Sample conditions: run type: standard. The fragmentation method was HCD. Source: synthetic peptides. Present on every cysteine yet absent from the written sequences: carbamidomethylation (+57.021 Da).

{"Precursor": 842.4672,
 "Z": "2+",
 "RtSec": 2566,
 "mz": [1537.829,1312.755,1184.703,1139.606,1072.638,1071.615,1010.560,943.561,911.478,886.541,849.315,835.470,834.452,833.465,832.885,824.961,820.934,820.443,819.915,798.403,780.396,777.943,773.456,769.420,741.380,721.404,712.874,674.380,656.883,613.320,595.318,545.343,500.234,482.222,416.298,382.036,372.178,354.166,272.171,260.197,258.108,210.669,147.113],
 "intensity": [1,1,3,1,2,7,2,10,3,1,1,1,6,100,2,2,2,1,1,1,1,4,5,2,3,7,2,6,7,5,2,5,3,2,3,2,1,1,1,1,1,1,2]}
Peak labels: 147.11 y1 +K; 260.20 y2 +L; 416.30 y3 +R; 545.34 y4 +E; 674.38 y5 +E; 773.46 y6 +V; 886.54 y7 +L; 943.56 y8 +G; 1071.62 y9 +Q; 1184.70 y10 +L; 1312.76 y11 +Q; 656.88 y11++; 721.40 y12++ +E; 777.94 y13++ +L; 372.18 b3 +ELE; 500.23 b4 +Q; 613.32 b5 +L; 741.38 b6 +Q; 798.40 b7 +G; 911.48 b8 +L; 1010.56 b9 +V; 1139.61 b10 +E; 712.87 b12++ +ER; 1537.83 b13 +L; 769.42 b13++; 354.17 b3-H2O; 482.22 b4-H2O; 595.32 b5-H2O; 780.40 b7-H2O; 833.47 p-H2O++; 258.11 internal-EQ
Putative peptide: ELEQLQGLVEERLK, very high
PTMs: none
Elemental formula: C73H126N20O25
Mass error: -0.3 ppm
Matched intensity: 90%
Order taken from the database: none